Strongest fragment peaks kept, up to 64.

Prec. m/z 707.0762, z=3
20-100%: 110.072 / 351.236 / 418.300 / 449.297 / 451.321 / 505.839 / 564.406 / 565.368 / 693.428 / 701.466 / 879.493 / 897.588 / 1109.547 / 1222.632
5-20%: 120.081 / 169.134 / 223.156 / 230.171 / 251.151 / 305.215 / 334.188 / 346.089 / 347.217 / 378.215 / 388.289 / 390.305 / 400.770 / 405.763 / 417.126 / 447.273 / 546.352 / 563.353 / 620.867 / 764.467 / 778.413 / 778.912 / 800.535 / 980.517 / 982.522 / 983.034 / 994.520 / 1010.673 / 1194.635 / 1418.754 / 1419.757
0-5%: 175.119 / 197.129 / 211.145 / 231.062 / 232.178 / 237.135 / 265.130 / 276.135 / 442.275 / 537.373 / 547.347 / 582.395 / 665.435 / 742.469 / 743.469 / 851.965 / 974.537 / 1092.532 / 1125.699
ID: [+304.2071]-LFQADN[+0.9840]DLPVHLK[+304.2071]
Confidence: near certain
Lower-ranked matches: nothing close
Mods: a TMTpro tag on the N-terminus, deamidation on N6 and a TMTpro tag on K13; Chemical formula: C85[13C]14H157N19[15N]4O27; Calculated monoisotopic mass: 2118.1970 Da; Source protein: Cytochrome c oxidase subunit 7A1, mitochondrial (Cox7a1, P56392); Location: 32-44; Species: Mus musculus; Observed mass: 2118.207 Da; Order taken from the database: none
Labelled peaks: imm(H) (110.072), imm(F) (120.081), internal PV-CO (169.134), internal PV (197.129), internal LP (211.145), internal HL-CO (223.156), internal DN[+0.9840] (231.062), internal VH (237.135), internal HL (251.151), internal FQ (276.135), whole tag (305.215), internal PVH (334.188), internal DN[+0.9840]D (346.089), y3++ (351.236), a1 (390.305), y4++ (400.770), internal ADN[+0.9840]D (417.126), b1 (418.300), internal LPVH (447.273), y5++ (449.297), y1 (451.321), y6++ (505.839), a2 (537.373), y7++ (563.353), y2 (564.406), b2 (565.368), y8++ (620.867), a3 (665.435), b3 (693.428), y3 (701.466), b4 (764.467), b11++ (778.413), b11++ iso1 (778.912), y4 (800.535), b5 (879.493), y5 (897.588), b6 (994.520), y6 (1010.673), b7 (1109.547), y7 (1125.699), a8 (1194.635), b8 (1222.632), b10 (1418.754), b10 iso1 (1419.757)

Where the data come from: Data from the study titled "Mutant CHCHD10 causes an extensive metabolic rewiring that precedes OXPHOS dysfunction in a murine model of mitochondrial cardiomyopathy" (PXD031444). The sample originates from Mus musculus. Sample conditions: material: heart. Peptides were produced with trypsin as the protease. Recorded with HCD fragmentation (instrument: Orbitrap Fusion Lumos).